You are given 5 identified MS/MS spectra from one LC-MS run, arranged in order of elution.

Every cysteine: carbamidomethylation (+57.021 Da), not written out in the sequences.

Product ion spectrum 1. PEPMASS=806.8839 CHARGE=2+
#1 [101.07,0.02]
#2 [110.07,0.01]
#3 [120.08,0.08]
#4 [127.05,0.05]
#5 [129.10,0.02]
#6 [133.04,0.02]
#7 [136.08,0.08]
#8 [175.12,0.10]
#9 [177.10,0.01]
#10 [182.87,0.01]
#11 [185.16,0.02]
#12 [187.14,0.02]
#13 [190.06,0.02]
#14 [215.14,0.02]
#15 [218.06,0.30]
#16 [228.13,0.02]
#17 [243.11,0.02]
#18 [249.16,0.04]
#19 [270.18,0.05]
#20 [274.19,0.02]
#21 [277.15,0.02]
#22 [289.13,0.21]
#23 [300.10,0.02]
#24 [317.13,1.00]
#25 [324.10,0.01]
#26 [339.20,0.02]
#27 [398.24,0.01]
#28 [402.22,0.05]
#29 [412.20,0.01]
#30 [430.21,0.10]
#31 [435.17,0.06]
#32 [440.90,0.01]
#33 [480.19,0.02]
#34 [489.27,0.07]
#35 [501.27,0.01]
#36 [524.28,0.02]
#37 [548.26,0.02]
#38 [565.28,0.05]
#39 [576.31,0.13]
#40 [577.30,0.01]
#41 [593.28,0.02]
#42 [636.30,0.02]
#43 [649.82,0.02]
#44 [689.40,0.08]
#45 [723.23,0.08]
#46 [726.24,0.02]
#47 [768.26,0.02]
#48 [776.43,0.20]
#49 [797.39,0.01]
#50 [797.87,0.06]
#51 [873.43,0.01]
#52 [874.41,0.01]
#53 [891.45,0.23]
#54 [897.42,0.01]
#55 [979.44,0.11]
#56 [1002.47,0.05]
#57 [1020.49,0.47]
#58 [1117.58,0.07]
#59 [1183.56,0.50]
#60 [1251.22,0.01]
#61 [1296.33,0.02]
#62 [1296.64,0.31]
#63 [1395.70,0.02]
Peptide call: CGVLYEDSLSSQVR, probability 0.99
Bonds covered: 11 of 13
Neutral mass: 1611.753 Da
Matched peaks:
#1 [101.07,0.02] (Imm-Q)
#2 [110.07,0.01] (?)
#3 [120.08,0.08] (?)
#4 [127.05,0.05] (?)
#5 [129.10,0.02] (?)
#6 [133.04,0.02] (a1+)
#7 [136.08,0.08] (Imm-Y)
#8 [175.12,0.10] (y1+)
#9 [177.10,0.01] (?)
#10 [182.87,0.01] (?)
#11 [185.16,0.02] (?)
#12 [187.14,0.02] (?)
#13 [190.06,0.02] (a2+)
#14 [215.14,0.02] (?)
#15 [218.06,0.30] (b2+)
#16 [228.13,0.02] (int(QV))
#17 [243.11,0.02] (?)
#18 [249.16,0.04] (int(LY-CO))
#19 [270.18,0.05] (int(GVL))
#20 [274.19,0.02] (y2+)
#21 [277.15,0.02] (int(LY))
#22 [289.13,0.21] (a3+)
#23 [300.10,0.02] (?)
#24 [317.13,1.00] (b3+)
#25 [324.10,0.01] (?)
#26 [339.20,0.02] (?)
#27 [398.24,0.01] (?)
#28 [402.22,0.05] (a4+)
#29 [412.20,0.01] (b4-H2O+)
#30 [430.21,0.10] (b4+)
#31 [435.17,0.06] (?)
#32 [440.90,0.01] (?)
#33 [480.19,0.02] (?)
#34 [489.27,0.07] (y4+)
#35 [501.27,0.01] (?)
#36 [524.28,0.02] (?)
#37 [548.26,0.02] (?)
#38 [565.28,0.05] (a5+)
#39 [576.31,0.13] (y5+)
#40 [577.30,0.01] (?)
#41 [593.28,0.02] (b5+)
#42 [636.30,0.02] (?)
#43 [649.82,0.02] (?)
#44 [689.40,0.08] (y6+)
#45 [723.23,0.08] (?)
#46 [726.24,0.02] (?)
#47 [768.26,0.02] (?)
#48 [776.43,0.20] (y7+)
#49 [797.39,0.01] (?)
#50 [797.87,0.06] (parent-H2O++)
#51 [873.43,0.01] (y8-H2O+)
#52 [874.41,0.01] (y8-NH3+)
#53 [891.45,0.23] (y8+)
#54 [897.42,0.01] (?)
#55 [979.44,0.11] (?)
#56 [1002.47,0.05] (y9-H2O+)
#57 [1020.49,0.47] (y9+)
#58 [1117.58,0.07] (?)
#59 [1183.56,0.50] (y10+)
#60 [1251.22,0.01] (?)
#61 [1296.33,0.02] (?)
#62 [1296.64,0.31] (y11+)
#63 [1395.70,0.02] (y12+)

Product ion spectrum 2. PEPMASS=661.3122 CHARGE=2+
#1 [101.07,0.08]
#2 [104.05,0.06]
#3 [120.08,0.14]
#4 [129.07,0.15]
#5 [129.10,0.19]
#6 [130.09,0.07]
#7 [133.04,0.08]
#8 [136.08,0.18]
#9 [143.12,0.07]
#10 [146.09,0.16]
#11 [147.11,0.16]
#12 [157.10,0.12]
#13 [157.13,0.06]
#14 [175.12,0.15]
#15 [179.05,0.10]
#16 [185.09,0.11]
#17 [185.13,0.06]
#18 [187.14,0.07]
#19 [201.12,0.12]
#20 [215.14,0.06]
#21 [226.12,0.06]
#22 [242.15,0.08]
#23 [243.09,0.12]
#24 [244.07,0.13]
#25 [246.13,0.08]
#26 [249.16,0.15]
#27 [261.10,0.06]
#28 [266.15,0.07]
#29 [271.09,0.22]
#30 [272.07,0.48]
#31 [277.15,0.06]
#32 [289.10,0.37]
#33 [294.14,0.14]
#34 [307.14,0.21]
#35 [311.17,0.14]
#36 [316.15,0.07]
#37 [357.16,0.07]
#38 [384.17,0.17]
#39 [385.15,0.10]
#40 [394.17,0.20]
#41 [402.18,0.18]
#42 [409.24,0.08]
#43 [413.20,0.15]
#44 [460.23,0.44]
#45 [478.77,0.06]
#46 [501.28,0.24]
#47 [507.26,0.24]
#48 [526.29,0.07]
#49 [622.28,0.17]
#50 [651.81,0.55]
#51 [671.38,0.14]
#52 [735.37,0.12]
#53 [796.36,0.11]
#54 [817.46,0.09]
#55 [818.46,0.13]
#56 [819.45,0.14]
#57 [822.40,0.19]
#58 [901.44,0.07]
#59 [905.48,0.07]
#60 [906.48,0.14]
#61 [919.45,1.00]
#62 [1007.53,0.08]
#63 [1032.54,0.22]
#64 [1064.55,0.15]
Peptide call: QCLPSLDLSCK picked at isotope +1, probability 0.90
Bonds covered: 9 of 10
Neutral mass: 1320.610 Da (M+1 peak)
Matched peaks:
#1 [101.07,0.08] (a1+)
#2 [104.05,0.06] (?)
#3 [120.08,0.14] (?)
#4 [129.07,0.15] (?)
#5 [129.10,0.19] (y1-H2O+)
#6 [130.09,0.07] (y1-NH3+)
#7 [133.04,0.08] (Imm-C(cam))
#8 [136.08,0.18] (?)
#9 [143.12,0.07] (?)
#10 [146.09,0.16] (?)
#11 [147.11,0.16] (y1+)
#12 [157.10,0.12] (int(PS-CO))
#13 [157.13,0.06] (?)
#14 [175.12,0.15] (?)
#15 [179.05,0.10] (?)
#16 [185.09,0.11] (int(PS))
#17 [185.13,0.06] (?)
#18 [187.14,0.07] (?)
#19 [201.12,0.12] (int(SL))
#20 [215.14,0.06] (?)
#21 [226.12,0.06] (?)
#22 [242.15,0.08] (?)
#23 [243.09,0.12] (?)
#24 [244.07,0.13] (?)
#25 [246.13,0.08] (?)
#26 [249.16,0.15] (?)
#27 [261.10,0.06] (a2+)
#28 [266.15,0.07] (?)
#29 [271.09,0.22] (b2-H2O+)
#30 [272.07,0.48] (b2-NH3+)
#31 [277.15,0.06] (?)
#32 [289.10,0.37] (b2+)
#33 [294.14,0.14] (?)
#34 [307.14,0.21] (y2+)
#35 [311.17,0.14] (?)
#36 [316.15,0.07] (int(SLD))
#37 [357.16,0.07] (?)
#38 [384.17,0.17] (b3-H2O+)
#39 [385.15,0.10] (b3-NH3+)
#40 [394.17,0.20] (y3+)
#41 [402.18,0.18] (b3+)
#42 [409.24,0.08] (?)
#43 [413.20,0.15] (int(PSLD))
#44 [460.23,0.44] (y8++)
#45 [478.77,0.06] (?)
#46 [501.28,0.24] (?)
#47 [507.26,0.24] (y4+)
#48 [526.29,0.07] (int(PSLDL))
#49 [622.28,0.17] (y5+)
#50 [651.81,0.55] (parent-H2O++)
#51 [671.38,0.14] (?)
#52 [735.37,0.12] (y6+)
#53 [796.36,0.11] (b7-H2O+)
#54 [817.46,0.09] (?)
#55 [818.46,0.13] (?)
#56 [819.45,0.14] (?)
#57 [822.40,0.19] (y7+)
#58 [901.44,0.07] (y8-H2O+)
#59 [905.48,0.07] (?)
#60 [906.48,0.14] (?)
#61 [919.45,1.00] (y8+)
#62 [1007.53,0.08] (?)
#63 [1032.54,0.22] (y9+)
#64 [1064.55,0.15] (?)

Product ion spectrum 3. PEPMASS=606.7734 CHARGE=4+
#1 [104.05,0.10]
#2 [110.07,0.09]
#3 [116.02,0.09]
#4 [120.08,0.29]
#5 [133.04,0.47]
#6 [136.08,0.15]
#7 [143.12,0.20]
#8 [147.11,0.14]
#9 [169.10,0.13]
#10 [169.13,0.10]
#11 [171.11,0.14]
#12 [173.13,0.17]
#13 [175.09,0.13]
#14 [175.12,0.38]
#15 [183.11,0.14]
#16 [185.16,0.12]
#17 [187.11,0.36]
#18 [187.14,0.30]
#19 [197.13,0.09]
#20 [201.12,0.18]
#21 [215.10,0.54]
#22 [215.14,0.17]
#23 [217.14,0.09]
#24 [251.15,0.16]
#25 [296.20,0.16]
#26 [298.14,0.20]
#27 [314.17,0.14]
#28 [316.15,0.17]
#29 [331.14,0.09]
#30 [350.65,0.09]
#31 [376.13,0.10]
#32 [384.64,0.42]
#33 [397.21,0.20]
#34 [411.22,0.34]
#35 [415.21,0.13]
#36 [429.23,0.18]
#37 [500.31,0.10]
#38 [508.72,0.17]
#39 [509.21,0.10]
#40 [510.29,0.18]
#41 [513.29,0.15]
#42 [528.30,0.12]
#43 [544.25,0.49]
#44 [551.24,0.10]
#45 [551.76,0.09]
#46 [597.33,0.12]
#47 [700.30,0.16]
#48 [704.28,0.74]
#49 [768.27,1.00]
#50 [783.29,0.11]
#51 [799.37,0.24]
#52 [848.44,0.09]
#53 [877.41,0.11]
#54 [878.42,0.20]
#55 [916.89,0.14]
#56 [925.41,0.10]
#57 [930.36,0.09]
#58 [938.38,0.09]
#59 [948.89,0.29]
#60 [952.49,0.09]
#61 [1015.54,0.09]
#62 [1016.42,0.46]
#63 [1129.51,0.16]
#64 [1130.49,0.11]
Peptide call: VDVTLPSSYHGAVCGLCGNM(ox)DR, probability 0.90
Bonds covered: 7 of 21
Neutral mass: 2423.064 Da
Matched peaks:
#1 [104.05,0.10] (Imm-M)
#2 [110.07,0.09] (Imm-H)
#3 [116.02,0.09] (?)
#4 [120.08,0.29] (?)
#5 [133.04,0.47] (Imm-C(cam))
#6 [136.08,0.15] (Imm-Y)
#7 [143.12,0.20] (?)
#8 [147.11,0.14] (?)
#9 [169.10,0.13] (?)
#10 [169.13,0.10] (?)
#11 [171.11,0.14] (?)
#12 [173.13,0.17] (?)
#13 [175.09,0.13] (?)
#14 [175.12,0.38] (y1+)
#15 [183.11,0.14] (?)
#16 [185.16,0.12] (?)
#17 [187.11,0.36] (a2+)
#18 [187.14,0.30] (?)
#19 [197.13,0.09] (?)
#20 [201.12,0.18] (?)
#21 [215.10,0.54] (b2+)
#22 [215.14,0.17] (?)
#23 [217.14,0.09] (?)
#24 [251.15,0.16] (?)
#25 [296.20,0.16] (?)
#26 [298.14,0.20] (int(DVT-H2O))
#27 [314.17,0.14] (b3+)
#28 [316.15,0.17] (int(DVT))
#29 [331.14,0.09] (int(AVC))
#30 [350.65,0.09] (?)
#31 [376.13,0.10] (y6-NH3++)
#32 [384.64,0.42] (y6++)
#33 [397.21,0.20] (b4-H2O+)
#34 [411.22,0.34] (?)
#35 [415.21,0.13] (b4+)
#36 [429.23,0.18] (int(DVTL))
#37 [500.31,0.10] (a5+)
#38 [508.72,0.17] (?)
#39 [509.21,0.10] (?)
#40 [510.29,0.18] (b5-H2O+)
#41 [513.29,0.15] (?)
#42 [528.30,0.12] (b5+)
#43 [544.25,0.49] (y5-CH4SO+)
#44 [551.24,0.10] (?)
#45 [551.76,0.09] (?)
#46 [597.33,0.12] (?)
#47 [700.30,0.16] (?)
#48 [704.28,0.74] (y6-CH4SO+)
#49 [768.27,1.00] (y6+)
#50 [783.29,0.11] (?)
#51 [799.37,0.24] (?)
#52 [848.44,0.09] (?)
#53 [877.41,0.11] (?)
#54 [878.42,0.20] (?)
#55 [916.89,0.14] (y17-CH4SO++)
#56 [925.41,0.10] (?)
#57 [930.36,0.09] (?)
#58 [938.38,0.09] (y8+)
#59 [948.89,0.29] (y17++)
#60 [952.49,0.09] (?)
#61 [1015.54,0.09] (?)
#62 [1016.42,0.46] (?)
#63 [1129.51,0.16] (?)
#64 [1130.49,0.11] (?)

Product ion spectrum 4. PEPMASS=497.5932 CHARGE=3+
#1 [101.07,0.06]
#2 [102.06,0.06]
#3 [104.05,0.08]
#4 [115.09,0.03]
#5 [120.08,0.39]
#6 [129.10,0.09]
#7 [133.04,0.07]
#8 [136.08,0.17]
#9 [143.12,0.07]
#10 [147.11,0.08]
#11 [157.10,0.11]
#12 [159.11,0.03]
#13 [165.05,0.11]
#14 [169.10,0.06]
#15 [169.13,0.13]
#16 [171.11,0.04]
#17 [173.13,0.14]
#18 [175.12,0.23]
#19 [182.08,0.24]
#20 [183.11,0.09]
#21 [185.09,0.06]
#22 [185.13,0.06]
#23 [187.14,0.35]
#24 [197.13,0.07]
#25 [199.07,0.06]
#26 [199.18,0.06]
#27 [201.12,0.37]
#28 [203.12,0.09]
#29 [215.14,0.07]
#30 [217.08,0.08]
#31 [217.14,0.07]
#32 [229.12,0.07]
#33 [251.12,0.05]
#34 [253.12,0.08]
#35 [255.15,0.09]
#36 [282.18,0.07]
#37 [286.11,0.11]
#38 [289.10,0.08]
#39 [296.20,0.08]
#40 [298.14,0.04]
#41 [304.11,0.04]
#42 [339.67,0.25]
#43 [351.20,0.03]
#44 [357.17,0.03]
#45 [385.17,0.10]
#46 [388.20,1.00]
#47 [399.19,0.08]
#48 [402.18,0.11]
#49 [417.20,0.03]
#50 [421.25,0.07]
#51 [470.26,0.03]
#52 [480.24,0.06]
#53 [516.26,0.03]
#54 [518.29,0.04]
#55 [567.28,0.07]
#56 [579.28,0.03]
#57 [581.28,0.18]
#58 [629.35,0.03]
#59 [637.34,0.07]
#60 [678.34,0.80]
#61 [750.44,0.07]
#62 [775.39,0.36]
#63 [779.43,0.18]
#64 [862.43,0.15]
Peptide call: LSESVLSPPCFVR, probability 0.99
Bonds covered: 9 of 12
Neutral mass: 1489.758 Da
Matched peaks:
#1 [101.07,0.06] (?)
#2 [102.06,0.06] (Imm-E)
#3 [104.05,0.08] (?)
#4 [115.09,0.03] (?)
#5 [120.08,0.39] (Imm-F)
#6 [129.10,0.09] (?)
#7 [133.04,0.07] (Imm-C(cam))
#8 [136.08,0.17] (?)
#9 [143.12,0.07] (?)
#10 [147.11,0.08] (?)
#11 [157.10,0.11] (int(SP-CO))
#12 [159.11,0.03] (?)
#13 [165.05,0.11] (?)
#14 [169.10,0.06] (?)
#15 [169.13,0.13] (?)
#16 [171.11,0.04] (?)
#17 [173.13,0.14] (a2+)
#18 [175.12,0.23] (y1+)
#19 [182.08,0.24] (?)
#20 [183.11,0.09] (b2-H2O+)
#21 [185.09,0.06] (int(SP))
#22 [185.13,0.06] (?)
#23 [187.14,0.35] (?)
#24 [197.13,0.07] (?)
#25 [199.07,0.06] (int(SE-H2O))
#26 [199.18,0.06] (?)
#27 [201.12,0.37] (b2+)
#28 [203.12,0.09] (?)
#29 [215.14,0.07] (?)
#30 [217.08,0.08] (int(SE))
#31 [217.14,0.07] (?)
#32 [229.12,0.07] (?)
#33 [251.12,0.05] (?)
#34 [253.12,0.08] (?)
#35 [255.15,0.09] (?)
#36 [282.18,0.07] (?)
#37 [286.11,0.11] (int(SES-H2O))
#38 [289.10,0.08] (?)
#39 [296.20,0.08] (?)
#40 [298.14,0.04] (?)
#41 [304.11,0.04] (int(SES))
#42 [339.67,0.25] (y5++)
#43 [351.20,0.03] (?)
#44 [357.17,0.03] (?)
#45 [385.17,0.10] (?)
#46 [388.20,1.00] (y6++)
#47 [399.19,0.08] (b4-H2O+)
#48 [402.18,0.11] (?)
#49 [417.20,0.03] (b4+)
#50 [421.25,0.07] (y3+)
#51 [470.26,0.03] (?)
#52 [480.24,0.06] (?)
#53 [516.26,0.03] (b5+)
#54 [518.29,0.04] (?)
#55 [567.28,0.07] (?)
#56 [579.28,0.03] (?)
#57 [581.28,0.18] (y4+)
#58 [629.35,0.03] (b6+)
#59 [637.34,0.07] (?)
#60 [678.34,0.80] (y5+)
#61 [750.44,0.07] (?)
#62 [775.39,0.36] (y6+)
#63 [779.43,0.18] (?)
#64 [862.43,0.15] (y7+)

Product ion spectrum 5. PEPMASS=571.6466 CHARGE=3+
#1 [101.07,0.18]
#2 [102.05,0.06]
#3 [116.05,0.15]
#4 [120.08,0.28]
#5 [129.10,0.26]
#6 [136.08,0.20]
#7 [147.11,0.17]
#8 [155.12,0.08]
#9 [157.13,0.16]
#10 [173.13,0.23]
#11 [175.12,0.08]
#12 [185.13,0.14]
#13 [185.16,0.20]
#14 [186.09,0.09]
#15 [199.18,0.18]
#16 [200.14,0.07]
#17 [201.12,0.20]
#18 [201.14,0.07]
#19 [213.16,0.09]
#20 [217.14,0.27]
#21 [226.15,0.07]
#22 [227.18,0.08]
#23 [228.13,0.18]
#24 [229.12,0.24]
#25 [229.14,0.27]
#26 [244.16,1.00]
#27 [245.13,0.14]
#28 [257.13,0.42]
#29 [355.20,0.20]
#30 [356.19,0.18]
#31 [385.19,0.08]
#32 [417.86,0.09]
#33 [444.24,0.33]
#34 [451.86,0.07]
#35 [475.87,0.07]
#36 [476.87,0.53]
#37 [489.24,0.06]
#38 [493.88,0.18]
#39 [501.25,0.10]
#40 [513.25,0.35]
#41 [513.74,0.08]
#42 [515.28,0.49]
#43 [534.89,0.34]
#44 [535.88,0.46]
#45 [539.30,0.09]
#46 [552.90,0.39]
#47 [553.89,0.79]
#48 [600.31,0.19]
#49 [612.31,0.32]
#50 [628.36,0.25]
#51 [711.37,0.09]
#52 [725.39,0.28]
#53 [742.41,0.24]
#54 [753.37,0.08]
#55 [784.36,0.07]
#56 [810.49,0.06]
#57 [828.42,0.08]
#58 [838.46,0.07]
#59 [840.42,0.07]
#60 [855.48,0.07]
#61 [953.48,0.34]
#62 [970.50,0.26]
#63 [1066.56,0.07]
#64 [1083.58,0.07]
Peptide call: (ac)-M(ox)IASQVAVINLAAEPK, probability 0.90
Bonds covered: 7 of 15
Neutral mass: 1711.918 Da
Matched peaks:
#1 [101.07,0.18] (Imm-Q)
#2 [102.05,0.06] (Imm-E)
#3 [116.05,0.15] (?)
#4 [120.08,0.28] (?)
#5 [129.10,0.26] (y1-H2O+)
#6 [136.08,0.20] (?)
#7 [147.11,0.17] (y1+)
#8 [155.12,0.08] (?)
#9 [157.13,0.16] (?)
#10 [173.13,0.23] (?)
#11 [175.12,0.08] (?)
#12 [185.13,0.14] (?)
#13 [185.16,0.20] (?)
#14 [186.09,0.09] (?)
#15 [199.18,0.18] (?)
#16 [200.14,0.07] (?)
#17 [201.12,0.20] (?)
#18 [201.14,0.07] (?)
#19 [213.16,0.09] (?)
#20 [217.14,0.27] (?)
#21 [226.15,0.07] (y2-H2O+)
#22 [227.18,0.08] (?)
#23 [228.13,0.18] (?)
#24 [229.12,0.24] (?)
#25 [229.14,0.27] (?)
#26 [244.16,1.00] (y2+)
#27 [245.13,0.14] (?)
#28 [257.13,0.42] (?)
#29 [355.20,0.20] (y3-H2O+)
#30 [356.19,0.18] (?)
#31 [385.19,0.08] (?)
#32 [417.86,0.09] (?)
#33 [444.24,0.33] (y4+)
#34 [451.86,0.07] (?)
#35 [475.87,0.07] (?)
#36 [476.87,0.53] (?)
#37 [489.24,0.06] (?)
#38 [493.88,0.18] (?)
#39 [501.25,0.10] (?)
#40 [513.25,0.35] (?)
#41 [513.74,0.08] (?)
#42 [515.28,0.49] (y5+)
#43 [534.89,0.34] (?)
#44 [535.88,0.46] (?)
#45 [539.30,0.09] (?)
#46 [552.90,0.39] (?)
#47 [553.89,0.79] (?)
#48 [600.31,0.19] (?)
#49 [612.31,0.32] (?)
#50 [628.36,0.25] (y6+)
#51 [711.37,0.09] (?)
#52 [725.39,0.28] (?)
#53 [742.41,0.24] (y7+)
#54 [753.37,0.08] (?)
#55 [784.36,0.07] (?)
#56 [810.49,0.06] (?)
#57 [828.42,0.08] (?)
#58 [838.46,0.07] (y8-NH3+)
#59 [840.42,0.07] (b8-H2O+)
#60 [855.48,0.07] (y8+)
#61 [953.48,0.34] (?)
#62 [970.50,0.26] (?)
#63 [1066.56,0.07] (?)
#64 [1083.58,0.07] (?)

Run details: The sample comes from Homo sapiens. Recorded for this sample: material: colorectal tissue, microdissected cells (FFPE); clinical group: normal mucosa. Proteolysis: trypsin. These are HCD spectra.